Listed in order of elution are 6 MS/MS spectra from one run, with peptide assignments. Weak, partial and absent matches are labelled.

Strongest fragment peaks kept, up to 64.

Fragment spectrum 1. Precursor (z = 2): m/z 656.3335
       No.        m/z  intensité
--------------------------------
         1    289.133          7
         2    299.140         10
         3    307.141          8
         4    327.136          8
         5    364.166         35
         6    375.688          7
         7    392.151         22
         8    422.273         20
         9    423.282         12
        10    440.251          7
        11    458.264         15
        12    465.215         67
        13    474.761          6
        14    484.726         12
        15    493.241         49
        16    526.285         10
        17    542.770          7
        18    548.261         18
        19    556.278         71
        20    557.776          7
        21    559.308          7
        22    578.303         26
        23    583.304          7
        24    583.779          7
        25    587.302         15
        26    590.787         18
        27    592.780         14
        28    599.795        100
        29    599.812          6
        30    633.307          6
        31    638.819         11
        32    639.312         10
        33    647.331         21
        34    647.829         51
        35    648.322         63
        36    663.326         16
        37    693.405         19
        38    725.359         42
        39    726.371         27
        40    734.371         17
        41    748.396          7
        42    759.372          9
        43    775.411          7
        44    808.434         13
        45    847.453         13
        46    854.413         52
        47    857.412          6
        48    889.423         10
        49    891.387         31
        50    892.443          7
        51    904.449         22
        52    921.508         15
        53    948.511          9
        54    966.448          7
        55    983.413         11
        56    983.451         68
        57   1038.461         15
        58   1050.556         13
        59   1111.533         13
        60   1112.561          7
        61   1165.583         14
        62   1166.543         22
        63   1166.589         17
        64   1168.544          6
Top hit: unassigned

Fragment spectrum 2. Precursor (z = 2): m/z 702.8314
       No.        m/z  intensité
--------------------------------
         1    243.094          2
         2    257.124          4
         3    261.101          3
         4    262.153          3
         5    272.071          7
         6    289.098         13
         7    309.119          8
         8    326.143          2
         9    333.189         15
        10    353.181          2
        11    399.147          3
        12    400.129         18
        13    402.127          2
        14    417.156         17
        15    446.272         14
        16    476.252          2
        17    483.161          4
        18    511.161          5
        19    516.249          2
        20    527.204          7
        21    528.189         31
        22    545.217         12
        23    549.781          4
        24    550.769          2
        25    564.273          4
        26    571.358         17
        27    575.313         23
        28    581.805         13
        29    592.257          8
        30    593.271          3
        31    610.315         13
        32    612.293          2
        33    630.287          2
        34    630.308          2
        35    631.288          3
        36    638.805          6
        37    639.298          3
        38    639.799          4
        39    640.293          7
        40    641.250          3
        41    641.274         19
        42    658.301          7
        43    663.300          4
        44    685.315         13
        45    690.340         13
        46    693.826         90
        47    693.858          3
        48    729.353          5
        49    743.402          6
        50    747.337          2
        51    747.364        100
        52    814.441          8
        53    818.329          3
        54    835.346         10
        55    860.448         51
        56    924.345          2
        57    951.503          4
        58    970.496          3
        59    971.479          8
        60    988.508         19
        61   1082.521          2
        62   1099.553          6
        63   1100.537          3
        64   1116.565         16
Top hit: QC[+57.0215]QQLGDQ[+0.9840]IASR (99%)
Modifications: carbamidomethylation on C2 and deamidation on Q8
Monoisotopic mass: 1403.6463 Da
Mass error: +1.4 ppm
Stretches of unproven order: S11-R12
Ions assigned:
ion	m/z
internal QQ	257.124
a2	261.101
y2	262.153
b2-NH3	272.071
b2	289.098
y3	333.189
b3-H2O	399.147
b3-NH3	400.129
b3	417.156
y4	446.272
b4-H2O	527.204
b4-NH3	528.189
b4	545.217
y10-H2O++	549.781
y5	575.313
y11-NH3++	630.287
a5	630.308
y11++	638.805
b5-H2O	640.293
b5-NH3	641.274
b5	658.301
y6	690.340
prec-H2O++	693.826
y7-H2O	729.353
y7	747.364
y8	860.448
y9-H2O	970.496
y9-NH3	971.479
y9	988.508
y10-NH3	1099.553
y10	1116.565

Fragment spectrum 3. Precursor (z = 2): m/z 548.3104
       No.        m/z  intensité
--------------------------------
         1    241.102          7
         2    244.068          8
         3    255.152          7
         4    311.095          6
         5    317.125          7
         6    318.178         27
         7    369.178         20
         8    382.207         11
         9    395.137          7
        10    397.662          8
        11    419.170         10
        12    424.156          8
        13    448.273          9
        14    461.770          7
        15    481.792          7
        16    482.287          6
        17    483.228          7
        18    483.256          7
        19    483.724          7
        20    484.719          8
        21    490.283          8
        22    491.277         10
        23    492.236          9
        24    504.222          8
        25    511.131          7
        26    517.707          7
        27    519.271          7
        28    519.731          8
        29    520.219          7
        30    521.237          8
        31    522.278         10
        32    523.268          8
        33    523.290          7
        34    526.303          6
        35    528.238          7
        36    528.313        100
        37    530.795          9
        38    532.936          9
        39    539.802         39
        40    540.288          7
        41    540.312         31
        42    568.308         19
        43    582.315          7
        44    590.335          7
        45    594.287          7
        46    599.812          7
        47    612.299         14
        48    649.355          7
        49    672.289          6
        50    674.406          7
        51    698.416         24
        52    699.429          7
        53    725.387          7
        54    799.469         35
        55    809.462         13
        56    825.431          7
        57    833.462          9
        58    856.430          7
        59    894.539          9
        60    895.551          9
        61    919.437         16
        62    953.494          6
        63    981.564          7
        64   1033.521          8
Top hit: NS[-18.0106]LTGLPIGGGK (35%)
Ions assigned:
ion	m/z
y4	318.178
internal PIGGG	382.207
y10-NH3++	448.273
y11-H2O++	482.287
y6	528.313
prec-NH3++	539.802
a6	540.312
b6	568.308
y8	698.416
y9	799.469
y10-H2O	894.539
y11	981.564

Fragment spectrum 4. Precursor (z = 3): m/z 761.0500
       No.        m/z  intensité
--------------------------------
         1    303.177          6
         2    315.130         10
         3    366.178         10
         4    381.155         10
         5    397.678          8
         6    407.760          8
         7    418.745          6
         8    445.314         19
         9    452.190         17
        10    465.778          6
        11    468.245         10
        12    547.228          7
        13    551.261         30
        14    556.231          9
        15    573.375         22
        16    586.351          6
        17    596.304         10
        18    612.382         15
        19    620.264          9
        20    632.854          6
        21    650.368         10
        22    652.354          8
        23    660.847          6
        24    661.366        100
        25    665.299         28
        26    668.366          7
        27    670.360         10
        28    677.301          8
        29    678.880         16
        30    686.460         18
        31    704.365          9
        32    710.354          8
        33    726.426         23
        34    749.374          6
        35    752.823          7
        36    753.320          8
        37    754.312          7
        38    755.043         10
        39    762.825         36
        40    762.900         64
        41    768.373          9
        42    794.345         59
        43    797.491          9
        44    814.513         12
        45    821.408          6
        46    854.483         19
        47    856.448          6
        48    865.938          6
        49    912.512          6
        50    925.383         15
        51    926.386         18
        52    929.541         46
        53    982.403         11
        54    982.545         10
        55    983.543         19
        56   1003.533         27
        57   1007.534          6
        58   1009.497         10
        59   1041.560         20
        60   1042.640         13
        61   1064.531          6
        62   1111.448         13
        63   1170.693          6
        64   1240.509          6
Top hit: HQDAVNEMGEQIDQLQK[+57.0215]LK (35%); else HQDAVNEMGEQIDQLQK[+57.0215]IK (35%)
The I/L forms fit the peaks equally well.
Ions assigned for the first candidate:
ion	m/z
internal QDA	315.130
b3	381.155
b7++	397.678
y6++	407.760
y3	445.314
b4	452.190
b10-H2O++	547.228
b5	551.261
b10++	556.231
y4	573.375
b11++	620.264
y10++	650.368
b6	665.299
y11-NH3++	670.360
y11++	678.880
y5	686.460
prec-H2O+++	755.043
b7	794.345
y6-NH3	797.491
y6	814.513
y14++	865.938
y7-NH3	912.512
b8	925.383
y7	929.541
b9	982.403
y8	1042.640
b10	1111.448
y9	1170.693

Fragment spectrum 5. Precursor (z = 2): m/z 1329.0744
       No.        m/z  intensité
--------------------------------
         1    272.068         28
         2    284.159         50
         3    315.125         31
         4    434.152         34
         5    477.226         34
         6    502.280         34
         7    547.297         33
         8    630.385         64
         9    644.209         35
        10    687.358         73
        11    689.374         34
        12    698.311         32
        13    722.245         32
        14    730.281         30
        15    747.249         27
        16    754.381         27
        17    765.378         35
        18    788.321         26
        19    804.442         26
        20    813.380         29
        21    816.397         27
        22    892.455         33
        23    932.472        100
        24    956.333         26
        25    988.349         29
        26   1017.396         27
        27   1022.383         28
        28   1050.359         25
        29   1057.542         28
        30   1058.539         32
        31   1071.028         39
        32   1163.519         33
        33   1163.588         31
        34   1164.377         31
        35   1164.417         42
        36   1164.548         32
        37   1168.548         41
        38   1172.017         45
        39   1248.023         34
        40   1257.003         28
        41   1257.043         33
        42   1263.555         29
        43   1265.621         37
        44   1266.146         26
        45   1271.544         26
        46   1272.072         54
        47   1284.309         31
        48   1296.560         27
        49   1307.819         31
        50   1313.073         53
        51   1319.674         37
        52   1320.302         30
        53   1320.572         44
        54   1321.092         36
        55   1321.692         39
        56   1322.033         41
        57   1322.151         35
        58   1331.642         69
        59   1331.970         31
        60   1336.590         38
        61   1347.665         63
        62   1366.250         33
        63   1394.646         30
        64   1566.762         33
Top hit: no peptide assigned

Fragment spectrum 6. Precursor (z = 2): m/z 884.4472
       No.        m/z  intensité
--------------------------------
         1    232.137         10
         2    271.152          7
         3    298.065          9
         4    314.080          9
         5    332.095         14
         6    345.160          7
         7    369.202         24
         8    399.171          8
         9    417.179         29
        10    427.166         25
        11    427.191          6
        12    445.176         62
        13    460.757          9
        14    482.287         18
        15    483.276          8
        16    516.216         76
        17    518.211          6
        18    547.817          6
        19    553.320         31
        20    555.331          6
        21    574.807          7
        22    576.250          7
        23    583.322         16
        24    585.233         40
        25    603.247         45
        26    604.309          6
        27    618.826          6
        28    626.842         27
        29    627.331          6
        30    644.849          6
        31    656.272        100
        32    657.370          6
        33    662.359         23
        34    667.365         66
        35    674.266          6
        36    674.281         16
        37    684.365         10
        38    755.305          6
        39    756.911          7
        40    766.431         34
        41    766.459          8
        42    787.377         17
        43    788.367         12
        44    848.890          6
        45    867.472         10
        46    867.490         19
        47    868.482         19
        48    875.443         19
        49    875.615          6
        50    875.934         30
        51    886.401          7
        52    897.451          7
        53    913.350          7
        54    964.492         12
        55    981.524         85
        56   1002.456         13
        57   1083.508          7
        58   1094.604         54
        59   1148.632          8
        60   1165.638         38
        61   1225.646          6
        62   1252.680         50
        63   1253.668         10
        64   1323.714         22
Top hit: C[+39.9949]STIASAINTVNALHGR (70%)
Ions assigned:
ion	m/z
y2	232.137
b3-H2O	314.080
b3	332.095
y3	369.202
a4	417.179
b4-H2O	427.166
b4	445.176
y4	482.287
b5	516.216
y10++	547.817
y5	553.320
y11-NH3++	574.807
y11++	583.322
b6-H2O	585.233
b6	603.247
y12++	626.842
b7-H2O	656.272
y13++	662.359
y6	667.365
b7	674.281
y7	766.431
b8	787.377
y8	867.472
prec-H2O++	875.443
prec-NH3++	875.934
y9-NH3	964.492
y9	981.524
b10	1002.456
b11-H2O	1083.508
y10	1094.604
y11-NH3	1148.632
y11	1165.638
y12	1252.680
y13	1323.714

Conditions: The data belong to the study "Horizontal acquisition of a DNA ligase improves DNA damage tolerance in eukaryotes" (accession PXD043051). Sample organism: Adineta vaga. Sample conditions: material: whole animal soluble protein extract. Protease used: trypsin. The measurements were made on timsTOF Pro.